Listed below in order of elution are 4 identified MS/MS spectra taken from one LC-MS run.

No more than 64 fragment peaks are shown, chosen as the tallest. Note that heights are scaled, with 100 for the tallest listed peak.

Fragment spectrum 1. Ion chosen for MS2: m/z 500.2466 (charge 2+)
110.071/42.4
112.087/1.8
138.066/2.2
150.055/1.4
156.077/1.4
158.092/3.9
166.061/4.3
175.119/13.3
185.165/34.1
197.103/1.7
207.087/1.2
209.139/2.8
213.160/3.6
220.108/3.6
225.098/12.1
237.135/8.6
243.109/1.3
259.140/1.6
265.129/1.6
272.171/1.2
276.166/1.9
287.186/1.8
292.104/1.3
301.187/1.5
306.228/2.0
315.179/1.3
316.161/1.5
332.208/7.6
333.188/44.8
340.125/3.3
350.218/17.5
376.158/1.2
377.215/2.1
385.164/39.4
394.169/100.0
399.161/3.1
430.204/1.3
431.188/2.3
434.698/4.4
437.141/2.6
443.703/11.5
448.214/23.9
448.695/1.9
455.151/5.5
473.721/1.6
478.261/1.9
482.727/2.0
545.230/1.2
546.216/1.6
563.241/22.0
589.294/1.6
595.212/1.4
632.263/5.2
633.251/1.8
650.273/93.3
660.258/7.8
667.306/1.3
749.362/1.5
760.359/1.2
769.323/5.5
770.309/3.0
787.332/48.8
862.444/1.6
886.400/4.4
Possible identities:
1. LVHSN[+0.9840]DGTR | 99%
Molecular formula: C40H66N14O16
Mass error: +0.5 ppm
Residues whose order the peaks leave open: none
Fragment matches:
175.119 y1 +R
276.166 y2 +T
333.188 y3 +G
448.214 y4 +D
563.241 y5 +N[+0.9840]
650.273 y6 +S
787.332 y7 +H
394.169 y7++
886.400 y8 +V
443.703 y8++
213.160 b2 +LV
350.218 b3 +H
667.306 b6 +SN[+0.9840]D
158.092 y1-NH3
259.140 y2-NH3
315.179 y3-H2O
316.161 y3-NH3
430.204 y4-H2O
431.188 y4-NH3
545.230 y5-H2O
546.216 y5-NH3
632.263 y6-H2O
633.251 y6-NH3
769.323 y7-H2O
770.309 y7-NH3
385.164 y7-H2O++
434.698 y8-H2O++
332.208 b3-H2O
185.165 a2
197.103 int HS-CO
207.087 int HS-H2O
209.139 int VH-CO
225.098 int HS
237.135 int VH
340.125 int HSN[+0.9840]
455.151 int HSN[+0.9840]D
110.071 immonium H
112.087 immonium R-NH3

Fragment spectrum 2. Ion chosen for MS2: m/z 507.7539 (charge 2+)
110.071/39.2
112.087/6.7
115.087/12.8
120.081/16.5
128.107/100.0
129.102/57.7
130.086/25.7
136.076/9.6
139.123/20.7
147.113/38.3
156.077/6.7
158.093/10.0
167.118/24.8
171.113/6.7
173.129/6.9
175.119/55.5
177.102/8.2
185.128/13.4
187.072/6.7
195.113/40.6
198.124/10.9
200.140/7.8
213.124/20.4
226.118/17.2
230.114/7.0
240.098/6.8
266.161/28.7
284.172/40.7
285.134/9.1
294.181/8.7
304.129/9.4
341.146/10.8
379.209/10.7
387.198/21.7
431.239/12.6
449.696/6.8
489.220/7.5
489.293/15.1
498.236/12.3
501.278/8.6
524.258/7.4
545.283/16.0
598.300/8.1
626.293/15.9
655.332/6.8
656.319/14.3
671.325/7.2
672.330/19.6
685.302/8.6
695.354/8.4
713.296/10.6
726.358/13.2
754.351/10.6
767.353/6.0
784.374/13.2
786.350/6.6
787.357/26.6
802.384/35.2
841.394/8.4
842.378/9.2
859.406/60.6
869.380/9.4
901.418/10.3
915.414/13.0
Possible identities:
1. [+42.0106]-LGEQNFHK | 99%
Molecular formula: C45H67N13O14
Mass error: +0.2 ppm
Residues whose order the peaks leave open: E3-Q4
Fragment matches:
147.113 y1 +K
284.172 y2 +H
431.239 y3 +F
545.283 y4 +N
802.384 y6 +EQ
859.406 y7 +G
213.124 b2 +[+42.0106]-LG
129.102 y1-H2O
130.086 y1-NH3
266.161 y2-H2O
656.319 y5-NH3
784.374 y6-H2O
841.394 y7-H2O
842.378 y7-NH3
195.113 b2-H2O
128.107 a1
185.128 a2
187.072 int GE
285.134 int FH
110.071 immonium H
120.081 immonium F

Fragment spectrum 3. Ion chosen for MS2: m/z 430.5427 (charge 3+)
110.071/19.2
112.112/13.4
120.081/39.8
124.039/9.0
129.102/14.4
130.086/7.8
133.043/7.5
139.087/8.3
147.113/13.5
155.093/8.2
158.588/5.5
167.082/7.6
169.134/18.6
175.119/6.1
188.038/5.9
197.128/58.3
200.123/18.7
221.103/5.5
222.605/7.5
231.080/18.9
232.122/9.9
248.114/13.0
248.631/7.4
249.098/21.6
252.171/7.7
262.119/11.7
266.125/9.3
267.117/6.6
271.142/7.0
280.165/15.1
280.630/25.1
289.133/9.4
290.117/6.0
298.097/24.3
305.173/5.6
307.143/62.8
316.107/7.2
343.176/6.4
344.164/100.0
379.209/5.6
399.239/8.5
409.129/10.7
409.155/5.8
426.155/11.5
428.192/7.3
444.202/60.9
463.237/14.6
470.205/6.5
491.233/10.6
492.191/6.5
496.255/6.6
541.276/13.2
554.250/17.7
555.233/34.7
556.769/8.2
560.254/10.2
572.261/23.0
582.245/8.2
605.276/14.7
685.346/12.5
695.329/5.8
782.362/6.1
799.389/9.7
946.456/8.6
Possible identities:
1. [+42.0106]-LGMFNIQHC[+57.0215]K | 99%
Molecular formula: C56H88N16O15S2
Mass error: +0.5 ppm
Residues whose order the peaks leave open: L1-M3
Fragment matches:
147.113 y1 +K
307.143 y2 +C[+57.0215]
444.202 y3 +H
222.605 y3++
572.261 y4 +Q
685.346 y5 +I
343.176 y5++
799.389 y6 +N
946.456 y7 +F
344.164 b3 +[+42.0106]-LGM
491.233 b4 +F
605.276 b5 +N
129.102 y1-H2O
130.086 y1-NH3
289.133 y2-H2O
290.117 y2-NH3
554.250 y4-H2O
555.233 y4-NH3
782.362 y6-NH3
463.237 a4
262.119 int FN
266.125 int QH
298.097 int HC[+57.0215]
379.209 int IQH
426.155 int QHC[+57.0215]
110.071 immonium H
120.081 immonium F
133.043 immonium C(cam)

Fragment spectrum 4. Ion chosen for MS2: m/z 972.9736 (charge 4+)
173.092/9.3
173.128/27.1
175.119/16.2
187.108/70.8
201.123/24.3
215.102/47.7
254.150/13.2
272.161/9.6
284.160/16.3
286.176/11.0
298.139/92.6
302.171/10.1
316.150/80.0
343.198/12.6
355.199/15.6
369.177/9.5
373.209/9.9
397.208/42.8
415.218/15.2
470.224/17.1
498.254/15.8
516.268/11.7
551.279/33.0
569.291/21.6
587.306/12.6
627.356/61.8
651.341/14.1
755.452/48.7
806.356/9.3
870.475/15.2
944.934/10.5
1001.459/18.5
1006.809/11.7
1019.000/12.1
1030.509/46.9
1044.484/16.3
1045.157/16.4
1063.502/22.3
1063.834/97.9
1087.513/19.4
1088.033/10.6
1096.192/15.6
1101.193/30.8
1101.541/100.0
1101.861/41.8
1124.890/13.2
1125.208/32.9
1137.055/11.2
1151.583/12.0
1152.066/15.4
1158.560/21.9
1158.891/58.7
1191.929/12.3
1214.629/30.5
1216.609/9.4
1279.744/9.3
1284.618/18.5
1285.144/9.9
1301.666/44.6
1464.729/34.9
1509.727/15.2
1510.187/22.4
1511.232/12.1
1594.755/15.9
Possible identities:
1. DVTVTAIGIGDMFHEKHESENLYSIAC[+57.0215]DKPQQVR picked at isotope +1 | 90%
Molecular formula: C167H263N47O56S2
Residues whose order the peaks leave open: D1-V2, I9-F13, H14-E15, E18-L22, P30-V33
Fragment matches:
175.119 y1 +R
627.356 y5
755.452 y6 +K
870.475 y7 +D
1030.509 y8 +C[+57.0215]
1101.541 y9 +A
551.279 y9++
1214.629 y10 +I
1301.666 y11 +S
651.341 y11++
1464.729 y12 +Y
1019.000 y17++
1087.513 y18++ +H
1151.583 y19++ +K
1284.618 y21++ +HE
1044.484 y26+++
1594.755 y27++ +G
1063.502 y27+++
1101.193 y28+++ +I
1124.890 y29+++ +A
1158.560 y30+++ +T
215.102 b2 +DV
316.150 b3 +T
415.218 b4 +V
516.268 b5 +T
587.306 b6 +A
1509.727 b27++
1006.809 b27+++
1045.157 b28+++ +D
298.139 b3-H2O
397.208 b4-H2O
498.254 b5-H2O
569.291 b6-H2O
187.108 a2
173.092 int TA
173.128 int VT-CO
201.123 int VT
254.150 int VTA-H2O
272.161 int VTA
284.160 int TVT-H2O
286.176 int TAI
302.171 int TVT
343.198 int TAIG
373.209 int TVTA
1063.834 y27+++ M+1
1158.891 y30+++ M+1

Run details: Organism: Homo sapiens. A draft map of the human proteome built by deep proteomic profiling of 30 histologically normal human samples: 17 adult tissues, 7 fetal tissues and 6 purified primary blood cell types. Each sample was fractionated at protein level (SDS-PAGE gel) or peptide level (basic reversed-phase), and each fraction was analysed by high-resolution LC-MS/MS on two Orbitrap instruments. The sample was digested using trypsin. The spectra were recorded with HCD fragmentation.